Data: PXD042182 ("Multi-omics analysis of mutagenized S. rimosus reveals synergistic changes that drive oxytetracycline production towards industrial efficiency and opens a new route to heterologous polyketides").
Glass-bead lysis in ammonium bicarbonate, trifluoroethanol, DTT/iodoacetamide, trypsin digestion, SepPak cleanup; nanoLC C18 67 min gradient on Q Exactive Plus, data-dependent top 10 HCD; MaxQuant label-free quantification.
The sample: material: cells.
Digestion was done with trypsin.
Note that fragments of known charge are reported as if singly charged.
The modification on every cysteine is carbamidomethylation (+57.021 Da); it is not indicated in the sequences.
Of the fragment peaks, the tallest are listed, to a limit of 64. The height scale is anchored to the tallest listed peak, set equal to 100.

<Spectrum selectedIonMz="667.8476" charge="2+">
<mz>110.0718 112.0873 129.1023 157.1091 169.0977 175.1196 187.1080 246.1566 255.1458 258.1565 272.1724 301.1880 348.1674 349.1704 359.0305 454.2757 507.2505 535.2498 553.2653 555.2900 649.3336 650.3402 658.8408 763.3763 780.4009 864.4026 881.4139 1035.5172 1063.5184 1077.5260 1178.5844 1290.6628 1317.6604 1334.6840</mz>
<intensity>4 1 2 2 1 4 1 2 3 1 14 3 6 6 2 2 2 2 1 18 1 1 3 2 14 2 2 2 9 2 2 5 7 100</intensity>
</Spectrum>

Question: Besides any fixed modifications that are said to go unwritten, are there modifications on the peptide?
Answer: No, none.

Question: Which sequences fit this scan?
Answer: RTPVPGGDGPEPR - strong

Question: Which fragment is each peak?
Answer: immonium R-NH3 = 112.09, y1-H2O = 157.11, y1 = 175.12, y2-NH3 = 255.15, b2 = 258.16, y2 = 272.17, b4 = 454.28, y5 = 555.29, parent-H2O^2+ = 658.84, b8-NH3 = 763.38, b8 = 780.40, y9 = 881.41, a11 = 1035.52, b11 = 1063.52, y11 = 1077.53, y12 = 1178.58, parent = 1334.68

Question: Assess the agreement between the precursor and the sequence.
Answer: Calc. m/z 667.8442, error +5.1 ppm.